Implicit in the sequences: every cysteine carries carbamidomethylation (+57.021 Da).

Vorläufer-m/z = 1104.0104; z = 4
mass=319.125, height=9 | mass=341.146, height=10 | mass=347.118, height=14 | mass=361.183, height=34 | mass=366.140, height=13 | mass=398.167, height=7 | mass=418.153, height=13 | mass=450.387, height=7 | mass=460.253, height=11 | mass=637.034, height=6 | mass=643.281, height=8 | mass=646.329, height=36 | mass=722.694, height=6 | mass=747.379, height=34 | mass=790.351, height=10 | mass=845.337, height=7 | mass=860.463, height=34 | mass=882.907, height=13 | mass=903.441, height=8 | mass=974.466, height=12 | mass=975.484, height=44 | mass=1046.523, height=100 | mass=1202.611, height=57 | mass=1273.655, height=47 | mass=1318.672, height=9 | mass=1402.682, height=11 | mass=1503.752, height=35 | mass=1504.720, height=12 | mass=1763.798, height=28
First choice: CWAGSLWLFKDPCAAPNEGFCSAGVQTEAGVADLTWVGER
ID confidence: fairly confident, 90%
Modifications: only the fixed ones
Precursor error: +0.8 ppm
Share of listed intensity explained: 85%
Backbone bonds with an ion: 15 of 39
Protein: Methylosome protein WDR77 (WDR77, Q9BQA1)
Location: 53-92
Organism: Homo sapiens
What each peak is:
a_2+ 319.125
int(PNE) 341.146
b_2+ 347.118
y_3+ 361.183
int(PNEG) 398.167
b_3+ 418.153
y_4+ 460.253
y_5+ 646.329
y_6+ 747.379
y_7+ 860.463
b_8+ 974.466
y_8+ 975.484
y_9+ 1046.523
y_11+ 1202.611
y_12+ 1273.655
y_13+ 1402.682
y_14+ 1503.752
b_15+ 1763.798

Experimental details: Taxon: Homo sapiens. Sample details: material: cells; genotype: EGFR S1039A; extract: EGFR immunoprecipitate; method: AP-MS, Q Exactive. Cleavage enzyme: trypsin. Precursor fragmentation: HCD.